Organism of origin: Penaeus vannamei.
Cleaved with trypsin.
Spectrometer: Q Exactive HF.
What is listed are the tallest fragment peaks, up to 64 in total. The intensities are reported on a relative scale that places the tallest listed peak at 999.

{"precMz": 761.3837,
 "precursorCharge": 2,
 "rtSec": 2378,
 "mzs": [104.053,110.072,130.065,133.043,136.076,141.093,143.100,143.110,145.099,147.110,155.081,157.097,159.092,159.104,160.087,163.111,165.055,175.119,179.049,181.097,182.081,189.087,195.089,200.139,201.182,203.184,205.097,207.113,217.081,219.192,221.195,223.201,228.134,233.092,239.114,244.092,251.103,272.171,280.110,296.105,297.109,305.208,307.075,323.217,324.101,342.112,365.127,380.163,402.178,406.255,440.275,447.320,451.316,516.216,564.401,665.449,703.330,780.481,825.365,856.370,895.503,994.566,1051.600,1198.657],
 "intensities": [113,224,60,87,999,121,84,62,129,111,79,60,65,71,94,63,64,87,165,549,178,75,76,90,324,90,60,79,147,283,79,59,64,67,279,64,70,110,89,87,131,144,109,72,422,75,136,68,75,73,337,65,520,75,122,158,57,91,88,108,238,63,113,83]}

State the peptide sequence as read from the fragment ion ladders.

The precursor has m/z 761.3837 and charge 2+, which gives a neutral mass of 1520.753 Da.

The y series is read from the C-terminus and starts from water plus a proton (19.018):
y1 451.316: +432.298 = K(+304.21)
y2 564.401: +113.085 = L/I
y3 665.449: +101.048 = T
y4 780.481: +115.032 = D
y5 895.503: +115.022 = D
y6 994.566: +99.063 = V
y7 1051.600: +57.034 = G
y8 1198.657: +147.057 = F
Final y -> MH+: 323.10 = tentatively C(+57.02) + Y, order unknown

Together the steps give (323.10 Da)FGVDDTLK[iTRAQ8plex], with each open stretch written as its mass. L is written for L/I.

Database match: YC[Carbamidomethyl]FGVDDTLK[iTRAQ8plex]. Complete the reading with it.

323.10 = YC[Carbamidomethyl] (calculated 323.094)
The peptide's calculated mass is 1520.749 Da.

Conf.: 0.99
Fragment matches: imm C(cam) (133.043), imm Y (136.076), a2 (296.105), b2 (324.101), C[Carbamidomethyl]FG internal (365.127), y1 (451.316), y2 (564.401), y3 (665.449), y4 (780.481), y5 (895.503), y6 (994.566), y7 (1051.600), y8 (1198.657)